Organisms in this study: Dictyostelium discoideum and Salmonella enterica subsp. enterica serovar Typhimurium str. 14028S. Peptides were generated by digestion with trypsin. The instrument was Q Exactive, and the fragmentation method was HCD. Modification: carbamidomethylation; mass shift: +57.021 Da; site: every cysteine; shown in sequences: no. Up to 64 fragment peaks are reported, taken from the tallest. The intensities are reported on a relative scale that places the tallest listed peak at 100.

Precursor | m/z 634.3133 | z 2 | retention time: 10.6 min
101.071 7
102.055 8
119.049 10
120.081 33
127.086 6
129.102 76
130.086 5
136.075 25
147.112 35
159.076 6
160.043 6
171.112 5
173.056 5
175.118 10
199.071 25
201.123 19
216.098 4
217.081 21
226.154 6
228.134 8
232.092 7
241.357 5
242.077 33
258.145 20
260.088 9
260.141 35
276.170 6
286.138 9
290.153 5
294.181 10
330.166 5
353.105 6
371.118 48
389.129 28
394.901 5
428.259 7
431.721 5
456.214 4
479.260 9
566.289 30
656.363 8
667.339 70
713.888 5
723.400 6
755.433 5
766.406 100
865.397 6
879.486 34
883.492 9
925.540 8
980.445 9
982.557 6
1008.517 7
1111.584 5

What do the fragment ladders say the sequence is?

Precursor m/z = 634.3133, charge = 2+, neutral mass = 1266.612 Da.

y-ion ladder, read starting at the C-terminus, from H2O plus a proton (19.018):
y1 147.112: +128.094 = K
y2 294.181: +147.069 = F
y4 479.260: +185.079 = a gap consistent with A + N, or G + Q
y5 566.289: +87.029 = S
y6 667.339: +101.050 = T
y7 766.406: +99.067 = V
y8 879.486: +113.080 = L/I
From the end of the y ladder to the whole peptide (MH+): 388.13 = an open gap

b ladder from the N-terminus, baseline proton = 1.007:
b2 173.056: +172.049 = a gap consistent with D + G
b3 260.088: +87.032 = S
b4 389.129: +129.041 = E

These singly charged ions give only part of the sequence: [172.049]SELVTS[185.079]FK. Read L as L or I.

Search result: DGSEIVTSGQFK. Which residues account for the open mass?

- DG: calculated 172.048, observed 172.049
- GQ: calculated 185.080, observed 185.079
The whole peptide comes to 1266.609 Da, against 1266.612 measured.

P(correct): 99%
Labelled peaks: 147.112 -> y1; 294.181 -> y2; 479.260 -> y4; 566.289 -> y5; 667.339 -> y6; 766.406 -> y7; 879.486 -> y8; 173.056 -> b2; 260.088 -> b3; 389.129 -> b4; 129.102 -> y1-H2O; 130.086 -> y1-NH3; 276.170 -> y2-H2O; 242.077 -> b3-H2O; 371.118 -> b4-H2O; 232.092 -> a3; 199.071 -> int(SE-H2O); 201.123 -> int(VT); 217.081 -> int(SE); 330.166 -> int(SEI); 101.071 -> imm Q; 102.055 -> imm E; 120.081 -> imm F